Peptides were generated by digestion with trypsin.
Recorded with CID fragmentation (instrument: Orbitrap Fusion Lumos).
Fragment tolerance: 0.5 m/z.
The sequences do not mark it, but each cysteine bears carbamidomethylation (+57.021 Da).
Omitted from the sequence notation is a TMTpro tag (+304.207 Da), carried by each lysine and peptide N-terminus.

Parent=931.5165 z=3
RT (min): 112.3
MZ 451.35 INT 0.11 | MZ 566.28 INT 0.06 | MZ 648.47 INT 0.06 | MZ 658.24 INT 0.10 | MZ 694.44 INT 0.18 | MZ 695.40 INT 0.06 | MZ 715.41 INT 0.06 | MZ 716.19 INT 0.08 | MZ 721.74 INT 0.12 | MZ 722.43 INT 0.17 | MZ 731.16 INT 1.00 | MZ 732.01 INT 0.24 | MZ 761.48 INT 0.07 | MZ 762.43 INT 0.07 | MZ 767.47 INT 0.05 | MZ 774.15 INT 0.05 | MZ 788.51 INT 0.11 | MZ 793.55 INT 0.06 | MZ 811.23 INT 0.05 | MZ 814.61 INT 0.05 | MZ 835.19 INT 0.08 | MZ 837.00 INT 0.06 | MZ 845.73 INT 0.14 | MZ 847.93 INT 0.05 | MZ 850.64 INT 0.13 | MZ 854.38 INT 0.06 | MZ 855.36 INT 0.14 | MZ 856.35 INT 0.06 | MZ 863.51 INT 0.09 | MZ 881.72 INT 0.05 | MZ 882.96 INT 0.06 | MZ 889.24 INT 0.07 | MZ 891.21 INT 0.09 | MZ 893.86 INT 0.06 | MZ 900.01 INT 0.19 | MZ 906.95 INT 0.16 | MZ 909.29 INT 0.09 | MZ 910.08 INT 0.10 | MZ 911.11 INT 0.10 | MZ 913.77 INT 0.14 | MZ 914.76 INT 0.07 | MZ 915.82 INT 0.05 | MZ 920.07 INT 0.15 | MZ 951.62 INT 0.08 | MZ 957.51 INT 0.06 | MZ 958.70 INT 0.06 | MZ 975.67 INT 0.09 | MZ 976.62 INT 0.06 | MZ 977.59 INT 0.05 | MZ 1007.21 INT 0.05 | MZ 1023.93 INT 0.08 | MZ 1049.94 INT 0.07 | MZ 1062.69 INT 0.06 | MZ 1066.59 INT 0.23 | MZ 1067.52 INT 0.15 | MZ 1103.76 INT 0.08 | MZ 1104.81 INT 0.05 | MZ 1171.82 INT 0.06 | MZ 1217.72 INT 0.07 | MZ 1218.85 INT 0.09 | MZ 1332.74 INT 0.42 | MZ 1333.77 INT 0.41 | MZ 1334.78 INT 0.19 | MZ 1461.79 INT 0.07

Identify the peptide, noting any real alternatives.
VLMLTLQNDPPSLDTGVQDK
Confidence in the match: 0.99

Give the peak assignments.
| m/z | ion |
|---|---|
| 451.35 | y1 |
| 566.28 | y2 |
| 694.44 | y3 |
| 793.55 | y4 |
| 850.64 | y5 |
| 951.62 | y6 |
| 1066.59 | y7 |
| 731.16 | y11²⁺ |
| 788.51 | y12²⁺ |
| 845.73 | y13²⁺ |
| 909.29 | y14²⁺ |
| 648.47 | b3 |
| 761.48 | b4 |
| 975.67 | b6 |
| 1103.76 | b7 |
| 1217.72 | b8 |
| 1332.74 | b9 |
| 715.41 | b10²⁺ |
| 1171.82 | b19²⁺ |
| 695.40 | y3 isotope |
| 976.62 | b6 isotope |
| 1067.52 | y7 isotope |
| 1104.81 | b7 isotope |
| 1333.77 | b9 isotope |

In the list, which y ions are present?
y1, y2, y3, y4, y5, y6, y7, y11, y12, y13 and y14.

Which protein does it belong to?
Serine/threonine-protein kinase OSR1 (Oxsr1, A0A8I5ZNK2), residues 235 to 254.

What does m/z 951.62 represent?
Identity of m/z 951.62: y6 - the last 6 residues (TGVQDK), charge 1+.

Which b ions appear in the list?
b3, b4, b6, b7, b8, b9, b10 and b19.